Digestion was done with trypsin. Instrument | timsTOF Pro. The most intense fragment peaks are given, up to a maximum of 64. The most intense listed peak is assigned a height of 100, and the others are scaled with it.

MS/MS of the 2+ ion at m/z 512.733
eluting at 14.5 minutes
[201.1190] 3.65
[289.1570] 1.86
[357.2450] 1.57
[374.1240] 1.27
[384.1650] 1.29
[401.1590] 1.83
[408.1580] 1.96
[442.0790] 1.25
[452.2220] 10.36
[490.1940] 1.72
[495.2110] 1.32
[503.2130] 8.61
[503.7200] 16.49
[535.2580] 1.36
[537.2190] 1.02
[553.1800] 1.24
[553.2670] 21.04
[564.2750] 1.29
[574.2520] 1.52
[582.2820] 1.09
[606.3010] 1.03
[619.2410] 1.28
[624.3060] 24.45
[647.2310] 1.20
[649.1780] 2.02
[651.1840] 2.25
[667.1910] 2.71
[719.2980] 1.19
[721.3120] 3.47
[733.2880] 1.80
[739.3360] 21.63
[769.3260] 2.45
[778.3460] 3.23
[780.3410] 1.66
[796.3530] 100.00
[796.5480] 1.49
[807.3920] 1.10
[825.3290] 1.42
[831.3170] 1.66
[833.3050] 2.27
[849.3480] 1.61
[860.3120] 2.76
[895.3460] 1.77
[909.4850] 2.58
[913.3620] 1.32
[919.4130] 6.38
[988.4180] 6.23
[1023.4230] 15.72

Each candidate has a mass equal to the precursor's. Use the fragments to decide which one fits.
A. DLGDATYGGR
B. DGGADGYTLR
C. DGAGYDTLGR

Answer A: DLGDATYGGR.

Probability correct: 0.99
Fragment ions:
- y8, 796.3530
- y6, 624.3060
- y7, 739.3360
- y5, 553.2670
- p-H2O^2, 503.7200
- y4, 452.2220
- a2, 201.1190
- y7-H2O, 721.3120
- y8-H2O, 778.3460
- y3, 289.1570
- b4, 401.1590
- y5-H2O, 535.2580
- y6-H2O, 606.3010